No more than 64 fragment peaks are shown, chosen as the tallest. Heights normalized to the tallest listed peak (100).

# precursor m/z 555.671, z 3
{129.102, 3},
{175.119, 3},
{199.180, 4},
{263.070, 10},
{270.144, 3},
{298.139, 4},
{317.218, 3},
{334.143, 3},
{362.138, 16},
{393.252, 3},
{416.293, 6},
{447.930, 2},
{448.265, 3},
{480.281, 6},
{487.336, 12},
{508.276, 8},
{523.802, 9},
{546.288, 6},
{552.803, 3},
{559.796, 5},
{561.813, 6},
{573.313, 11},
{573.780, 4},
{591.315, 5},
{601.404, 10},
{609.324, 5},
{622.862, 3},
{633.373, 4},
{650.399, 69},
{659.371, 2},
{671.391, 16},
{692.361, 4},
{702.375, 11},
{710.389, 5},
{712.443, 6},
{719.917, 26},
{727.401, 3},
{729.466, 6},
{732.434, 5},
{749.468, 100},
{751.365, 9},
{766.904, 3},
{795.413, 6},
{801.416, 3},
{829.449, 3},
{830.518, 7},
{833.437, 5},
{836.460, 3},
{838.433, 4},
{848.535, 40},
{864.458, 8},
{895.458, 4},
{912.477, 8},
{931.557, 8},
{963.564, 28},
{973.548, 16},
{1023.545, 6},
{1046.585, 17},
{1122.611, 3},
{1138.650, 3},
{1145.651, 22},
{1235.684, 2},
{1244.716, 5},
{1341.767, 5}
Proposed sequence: LLPPVVDTTQGKVLGK, 99%
Chemical formula: C76H133N19O22 | Calculated mass: 1663.9873 Da | Intensity explained: 29% | Protein match: Carboxylesterase 1C (Ces1c, P23953) | Species: Mus musculus
Assignments:
{129.102, 3} "y1-H2O",
{175.119, 3} "?",
{199.180, 4} "a2",
{263.070, 10} "?",
{270.144, 3} "?",
{298.139, 4} "?",
{317.218, 3} "y3",
{334.143, 3} "?",
{362.138, 16} "?",
{393.252, 3} "internal PPVV",
{416.293, 6} "y4",
{447.930, 2} "y13+++",
{448.265, 3} "y13+++ isotope",
{480.281, 6} "y14+++",
{487.336, 12} "?",
{508.276, 8} "internal PPVVD",
{523.802, 9} "y10++",
{546.288, 6} "?",
{552.803, 3} "?",
{559.796, 5} "?",
{561.813, 6} "?",
{573.313, 11} "?",
{573.780, 4} "?",
{591.315, 5} "?",
{601.404, 10} "y6",
{609.324, 5} "internal PPVVDT",
{622.862, 3} "y12++",
{633.373, 4} "?",
{650.399, 69} "?",
{659.371, 2} "?",
{671.391, 16} "y13++",
{692.361, 4} "?",
{702.375, 11} "?",
{710.389, 5} "?",
{712.443, 6} "y7-NH3",
{719.917, 26} "y14++",
{727.401, 3} "?",
{729.466, 6} "y7",
{732.434, 5} "?",
{749.468, 100} "?",
{751.365, 9} "?",
{766.904, 3} "?",
{795.413, 6} "?",
{801.416, 3} "?",
{829.449, 3} "?",
{830.518, 7} "y8",
{833.437, 5} "?",
{836.460, 3} "?",
{838.433, 4} "?",
{848.535, 40} "?",
{864.458, 8} "?",
{895.458, 4} "?",
{912.477, 8} "?",
{931.557, 8} "y9",
{963.564, 28} "?",
{973.548, 16} "?",
{1023.545, 6} "?",
{1046.585, 17} "y10",
{1122.611, 3} "?",
{1138.650, 3} "?",
{1145.651, 22} "y11",
{1235.684, 2} "?",
{1244.716, 5} "y12",
{1341.767, 5} "y13"

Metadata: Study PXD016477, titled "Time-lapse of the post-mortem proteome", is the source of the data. Origin (species): Mus musculus. Sample conditions: strain: CBB6F1; material: mandible (dentary); genotype: wild type; treatment: post-mortem at 21 °C; time: 24 h post-mortem. The peptides come from proteins digested with trypsin. Measurements were performed with Q Exactive as the instrument.